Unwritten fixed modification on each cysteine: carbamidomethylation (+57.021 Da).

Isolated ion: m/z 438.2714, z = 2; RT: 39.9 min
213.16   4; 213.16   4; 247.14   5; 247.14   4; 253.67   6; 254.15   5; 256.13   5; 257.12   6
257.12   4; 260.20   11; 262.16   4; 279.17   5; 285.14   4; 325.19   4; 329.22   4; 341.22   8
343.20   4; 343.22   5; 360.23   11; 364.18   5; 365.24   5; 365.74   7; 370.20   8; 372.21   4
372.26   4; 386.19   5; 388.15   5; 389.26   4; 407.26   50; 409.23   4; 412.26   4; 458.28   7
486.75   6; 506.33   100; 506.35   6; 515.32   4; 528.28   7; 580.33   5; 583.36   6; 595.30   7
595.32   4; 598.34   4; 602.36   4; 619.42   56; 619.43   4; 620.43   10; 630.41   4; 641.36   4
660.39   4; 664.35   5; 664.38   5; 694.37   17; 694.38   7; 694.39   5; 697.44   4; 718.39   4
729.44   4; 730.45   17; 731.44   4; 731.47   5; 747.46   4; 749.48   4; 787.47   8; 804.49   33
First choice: AGQIVFLK
P(correct): 90%
Modified residues: none
Theoretical neutral mass: 874.5276 Da
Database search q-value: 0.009
Protein: Uncharacterized protein (NEF87_004387, A0ABY6HZ00)
Protein's organism: Candidatus Lokiarchaeum
Assignments: y3+ = 407.26, y4+ = 506.33, y4++ = 253.67, y5+ = 619.42, y7+ = 804.49, b3+ = 257.12, b4+ = 370.20, b7+ = 729.44, y3-H2O+ = 389.26, y6-NH3+ = 730.45, y6-NH3++ = 365.74, y7-NH3+ = 787.47, b6-H2O+ = 598.34, int(IV) = 213.16, int(VF) = 247.14, int(QIV) = 341.22, int(IVF) = 360.23

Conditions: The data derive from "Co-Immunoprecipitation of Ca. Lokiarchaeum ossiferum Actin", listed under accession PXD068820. The origin of the sample is Candidatus Lokiarchaeum ossiferum. The sample: material: formaldehyde-crosslinked cell lysate; treatment: anti-Lokiactin antibody pull-down; extract: immunoprecipitation, on-bead digest. Proteins were proteolysed with trypsin. Measurements were performed with timsTOF HT as the instrument.